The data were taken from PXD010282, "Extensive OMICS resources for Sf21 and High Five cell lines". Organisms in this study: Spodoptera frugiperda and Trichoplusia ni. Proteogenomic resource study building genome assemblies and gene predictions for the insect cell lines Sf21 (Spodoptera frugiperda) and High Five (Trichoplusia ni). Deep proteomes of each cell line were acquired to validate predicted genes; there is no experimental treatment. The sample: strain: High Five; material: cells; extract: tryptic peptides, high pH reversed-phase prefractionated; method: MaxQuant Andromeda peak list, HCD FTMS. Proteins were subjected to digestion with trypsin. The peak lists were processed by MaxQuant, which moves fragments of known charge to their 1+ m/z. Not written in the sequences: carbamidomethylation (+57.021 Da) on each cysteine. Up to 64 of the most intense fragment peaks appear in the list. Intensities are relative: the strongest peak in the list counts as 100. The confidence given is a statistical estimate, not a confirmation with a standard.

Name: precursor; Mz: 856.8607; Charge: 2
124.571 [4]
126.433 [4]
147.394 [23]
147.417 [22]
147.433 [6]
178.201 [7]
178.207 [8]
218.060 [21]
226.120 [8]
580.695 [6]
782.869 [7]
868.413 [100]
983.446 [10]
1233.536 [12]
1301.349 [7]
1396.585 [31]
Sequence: GCVYSYDPIGHCER 0.90
Molecular formula: C72H105N21O24S2 | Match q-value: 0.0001 | Measured neutral mass: 1711.707 Da | Residues whose order the peaks leave open: G1-C2, S5-Y6, P8-R14
Fragment ions:
124.571 [4] "?"
126.433 [4] "?"
147.394 [23] "?"
147.417 [22] "?"
147.433 [6] "?"
178.201 [7] "?"
178.207 [8] "?"
218.060 [21] "b2+"
226.120 [8] "?"
580.695 [6] "?"
782.869 [7] "?"
868.413 [100] "y7+"
983.446 [10] "y8+"
1233.536 [12] "y10+"
1301.349 [7] "?"
1396.585 [31] "y11+"